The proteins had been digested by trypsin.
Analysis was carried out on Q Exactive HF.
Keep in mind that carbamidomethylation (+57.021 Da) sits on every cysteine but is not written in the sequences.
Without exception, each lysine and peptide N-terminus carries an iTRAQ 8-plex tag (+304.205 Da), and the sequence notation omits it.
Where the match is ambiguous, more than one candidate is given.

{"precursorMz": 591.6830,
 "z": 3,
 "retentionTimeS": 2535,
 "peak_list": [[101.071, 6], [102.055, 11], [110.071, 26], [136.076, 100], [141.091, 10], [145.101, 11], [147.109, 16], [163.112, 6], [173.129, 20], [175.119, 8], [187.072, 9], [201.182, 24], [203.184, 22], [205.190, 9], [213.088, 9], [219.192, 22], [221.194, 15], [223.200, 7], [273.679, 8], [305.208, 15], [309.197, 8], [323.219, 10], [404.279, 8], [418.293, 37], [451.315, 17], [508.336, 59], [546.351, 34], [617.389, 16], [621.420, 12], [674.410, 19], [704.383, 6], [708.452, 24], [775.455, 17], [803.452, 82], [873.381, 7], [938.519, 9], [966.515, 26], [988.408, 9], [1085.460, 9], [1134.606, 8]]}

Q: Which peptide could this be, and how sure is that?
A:
1) LQAGEYVSLGK, probability 99%

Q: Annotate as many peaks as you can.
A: 136.076 Y immonium, 803.452 b5, 508.336 y2, 418.293 b1, 546.351 b2, 966.515 b6, 708.452 y4, 674.410 b4, 451.315 y1, 775.455 a5, 617.389 b3, 305.208 intact tag, 621.420 y3, 102.055 E immonium, 187.072 internal GE, 938.519 a6, 1134.606 b8-H2O, 101.071 Q immonium

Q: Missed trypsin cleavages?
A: None were missed.

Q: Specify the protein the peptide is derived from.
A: long-chain-fatty-acid--CoA ligase (A0A8C2NMW7), residues 622 to 632; number of other genes with the same peptide: 2.

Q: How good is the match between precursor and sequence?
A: Referenced to the computed m/z of 591.6837, the error is -1.2 ppm.

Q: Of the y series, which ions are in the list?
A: y1, y2, y3 and y4.